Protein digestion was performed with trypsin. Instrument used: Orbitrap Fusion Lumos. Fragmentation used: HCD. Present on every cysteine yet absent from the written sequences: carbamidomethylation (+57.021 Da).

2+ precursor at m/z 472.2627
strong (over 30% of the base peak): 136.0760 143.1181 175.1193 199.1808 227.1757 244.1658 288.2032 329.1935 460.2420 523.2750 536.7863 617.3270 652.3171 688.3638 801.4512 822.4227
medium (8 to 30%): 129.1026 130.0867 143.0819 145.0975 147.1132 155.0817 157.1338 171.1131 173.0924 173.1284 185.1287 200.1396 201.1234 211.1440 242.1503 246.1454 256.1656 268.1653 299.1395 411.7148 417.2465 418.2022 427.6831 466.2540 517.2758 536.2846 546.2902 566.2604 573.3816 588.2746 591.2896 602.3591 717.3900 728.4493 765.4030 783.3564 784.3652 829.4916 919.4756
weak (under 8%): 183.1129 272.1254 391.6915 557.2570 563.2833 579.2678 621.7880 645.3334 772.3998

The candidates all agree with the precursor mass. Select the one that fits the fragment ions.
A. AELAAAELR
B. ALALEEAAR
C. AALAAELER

Best fit: C
Match counts for b and y ions: 3 for A, 4 for B and 8 for C.

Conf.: 0.99
Fragment annotation:
  143.08 b_2
  175.12 y_1
  256.17 b_3
  272.13 internal AAE
  417.25 y_3
  546.29 y_4
  617.33 y_5
  688.36 y_6
  801.45 y_7
Probably mixed in: AVYYPGLEGHPGR (3+), giving b_2 171.11, y_3 329.19, y_4 466.25, y_5 523.28, y_6 652.32, y_7 765.40, y_8 822.42, y_9 919.48